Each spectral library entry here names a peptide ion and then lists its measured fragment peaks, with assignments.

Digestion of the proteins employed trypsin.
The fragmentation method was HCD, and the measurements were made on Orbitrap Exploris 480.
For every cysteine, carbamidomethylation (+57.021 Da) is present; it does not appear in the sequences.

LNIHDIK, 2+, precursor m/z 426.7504
129.10  69 (y1-H2O), 129.11  4
130.09  43 (y1-NH3), 136.08  10
141.10  9, 147.11  100 (y1)
159.09  27, 166.06  5
175.12  5, 181.11  10
183.11  42, 200.14  29 (a2)
201.13  6, 209.10  6
211.11  23 (b2-NH3), 225.12  15
228.14  83 (b2), 242.19  8 (y2-H2O)
251.15  15 (IH internal), 253.09  92 (HD internal)
260.20  82 (y2), 284.16  12
294.15  6, 313.19  9 (y5++)
316.17  6, 318.18  9
333.19  15, 347.18  6
348.17  17, 365.19  11 (NIH internal)
366.18  65 (IHD internal), 370.21  11 (y6++)
375.23  29 (y3), 376.16  5
384.19  6, 394.18  10
395.19  4, 407.17  10
418.24  5 (p-NH3++), 433.26  10
450.29  7 (a4), 463.20  11
470.26  10, 478.28  7 (b4)
479.27  12 (IHDI internal), 480.22  41 (NIHD internal)
491.19  15, 492.26  8
494.28  9 (y4-H2O), 509.21  6
512.29  89 (y4), 520.26  11
541.29  6, 565.31  7 (a5)
576.28  18 (b5-NH3), 593.31  65 (b5)
607.36  6 (y5-H2O), 625.37  45 (y5)
635.36  7, 637.30  5
722.39  13 (y6-NH3), 739.35  8
739.42  55 (y6), 750.38  25
Confidence: confident, 99%

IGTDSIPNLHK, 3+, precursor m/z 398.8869
129.10  7 (y1-H2O), 130.09  5 (y1-NH3)
131.08  10 (GT-CO internal), 141.07  9 (GT-H2O internal)
143.12  7 (a2), 147.11  8 (y1)
155.12  3, 156.08  6
159.08  12 (GT internal), 171.11  11 (b2)
173.13  8 (SI-CO internal), 175.12  5
183.11  4 (SI-H2O internal), 199.07  4 (TD-H2O internal)
199.15  5, 201.13  5 (SI internal)
203.07  8 (DS internal), 212.10  10 (PN internal)
217.08  8 (TD internal), 223.11  5
223.16  4 (LH-CO internal), 227.14  4
237.12  4, 251.15  8 (LH internal)
256.09  10 (GTD-H2O internal), 266.16  15 (y2-H2O)
274.11  5 (GTD internal), 284.17  30 (y2)
286.11  6 (TDS-H2O internal), 294.16  5
297.19  3, 298.14  5
304.12  8 (TDS internal), 304.68  12 (y5++)
316.12  4, 325.12  4
325.19  14 (IPN internal), 341.18  3
343.13  25, 361.14  16 (GTDS internal)
393.19  6, 397.26  9 (y3)
410.21  4, 417.23  3
428.22  15, 434.25  10
438.20  6, 446.23  9 (a5)
456.21  14 (b5-H2O), 462.25  18 (y8++)
472.29  3, 474.22  8 (b5)
480.26  11, 511.30  12 (y4)
528.82  4, 571.36  6
590.34  8, 591.33  5 (y5-NH3)
608.36  100 (y5), 628.38  7
699.42  3, 721.44  4 (y6)
808.47  9 (y7), 923.50  7 (y8)
Confidence: confident, 99%